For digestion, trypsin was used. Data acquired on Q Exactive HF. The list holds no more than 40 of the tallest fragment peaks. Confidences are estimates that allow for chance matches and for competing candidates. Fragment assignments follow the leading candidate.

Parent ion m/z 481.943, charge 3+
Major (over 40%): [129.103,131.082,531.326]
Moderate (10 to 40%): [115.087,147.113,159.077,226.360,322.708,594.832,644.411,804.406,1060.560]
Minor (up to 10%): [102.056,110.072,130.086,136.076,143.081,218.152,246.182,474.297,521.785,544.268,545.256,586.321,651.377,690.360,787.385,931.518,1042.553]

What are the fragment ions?
102.056,imm(E)
115.087,a2
129.103,y1-H2O
130.086,y1-NH3
131.082,internal-GT-CO
143.081,b2
147.113,y1
159.077,internal-GT
218.152,y2
322.708,y6 2+
474.297,y4
521.785,y10-H2O 2+
531.326,y5
586.321,y11-NH3 2+
594.832,y11 2+
644.411,y6
651.377,y12 2+
931.518,y9
1042.553,y10-H2O
1060.560,y10

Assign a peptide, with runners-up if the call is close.
AAIKEGTELGKQAK (confidence 99%)

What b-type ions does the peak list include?
b2.

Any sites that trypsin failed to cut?
The number of missed sites is 2: after K4 and K11.